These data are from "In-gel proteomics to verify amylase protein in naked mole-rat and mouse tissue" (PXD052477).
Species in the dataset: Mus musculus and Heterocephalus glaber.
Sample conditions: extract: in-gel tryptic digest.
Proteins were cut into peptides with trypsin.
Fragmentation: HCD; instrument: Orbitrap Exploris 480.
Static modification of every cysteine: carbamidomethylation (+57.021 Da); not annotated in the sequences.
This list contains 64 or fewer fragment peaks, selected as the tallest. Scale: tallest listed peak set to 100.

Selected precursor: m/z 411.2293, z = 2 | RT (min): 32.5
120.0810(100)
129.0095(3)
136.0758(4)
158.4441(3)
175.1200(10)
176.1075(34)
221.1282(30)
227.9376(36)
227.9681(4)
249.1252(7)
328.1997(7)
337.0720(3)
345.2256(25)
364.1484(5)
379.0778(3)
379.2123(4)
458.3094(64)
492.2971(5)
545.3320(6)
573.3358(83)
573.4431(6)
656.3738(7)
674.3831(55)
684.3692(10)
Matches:
* FTDIGIR, probability 0.99
Modifications: none
Molecular formula: C37H60N10O11
Calculated monoisotopic mass: 820.4443 Da
Matched intensity: 76%
Cleavages seen: 5 of 6
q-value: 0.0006
Annotation:
- 175.1200: y1 +R
- 345.2256: y3 +GI
- 458.3094: y4 +I
- 573.3358: y5 +D
- 674.3831: y6 +T
- 249.1252: b2 +FT
- 364.1484: b3 +D
- 328.1997: y3-NH3
- 656.3738: y6-H2O
- 221.1282: a2
- 120.0810: immonium F